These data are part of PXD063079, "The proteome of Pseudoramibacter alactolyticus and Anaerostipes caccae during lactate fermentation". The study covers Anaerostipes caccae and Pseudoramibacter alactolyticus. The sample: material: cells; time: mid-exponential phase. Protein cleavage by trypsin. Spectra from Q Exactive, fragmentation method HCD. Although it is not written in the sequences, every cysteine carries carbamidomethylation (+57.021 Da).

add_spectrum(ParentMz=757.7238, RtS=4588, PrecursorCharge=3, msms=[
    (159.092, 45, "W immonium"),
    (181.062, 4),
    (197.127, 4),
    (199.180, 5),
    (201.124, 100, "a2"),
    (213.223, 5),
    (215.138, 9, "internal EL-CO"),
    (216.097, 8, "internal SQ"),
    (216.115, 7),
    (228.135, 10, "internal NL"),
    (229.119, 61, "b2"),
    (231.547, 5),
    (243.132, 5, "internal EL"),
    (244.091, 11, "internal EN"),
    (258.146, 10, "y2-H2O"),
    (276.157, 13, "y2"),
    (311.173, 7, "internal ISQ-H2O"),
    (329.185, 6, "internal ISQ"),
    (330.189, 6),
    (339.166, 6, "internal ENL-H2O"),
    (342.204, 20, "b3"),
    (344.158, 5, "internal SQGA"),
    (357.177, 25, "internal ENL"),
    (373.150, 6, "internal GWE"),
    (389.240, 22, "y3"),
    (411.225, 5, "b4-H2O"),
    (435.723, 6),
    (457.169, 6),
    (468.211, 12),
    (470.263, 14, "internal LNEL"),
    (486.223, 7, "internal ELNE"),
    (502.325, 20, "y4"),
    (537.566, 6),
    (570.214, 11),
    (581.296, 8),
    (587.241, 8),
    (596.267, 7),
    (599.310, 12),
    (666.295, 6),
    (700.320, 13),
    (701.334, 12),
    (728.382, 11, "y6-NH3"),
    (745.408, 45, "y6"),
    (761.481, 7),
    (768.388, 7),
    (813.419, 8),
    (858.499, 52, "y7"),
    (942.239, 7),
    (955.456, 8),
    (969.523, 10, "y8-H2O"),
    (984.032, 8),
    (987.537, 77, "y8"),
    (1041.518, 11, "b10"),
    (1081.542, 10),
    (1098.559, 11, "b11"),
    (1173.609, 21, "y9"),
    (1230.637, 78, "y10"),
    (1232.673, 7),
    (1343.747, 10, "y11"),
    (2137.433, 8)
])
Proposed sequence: DIISQGAENLGWELNELLEK
Estimated confidence: 99%
Next best: none in contention
PTMs: none
Formula: C100H159N25O35
Mass error: +2.9 ppm
Intensity explained: 78%
Backbone bonds with an ion: 11 of 19
From protein: HDIG domain protein (ANACAC_01550, B0MDA7)
Taxon: Anaerostipes caccae
Residues the ladder does not order: D1-I2, S4-N9, N15-E16, E19-K20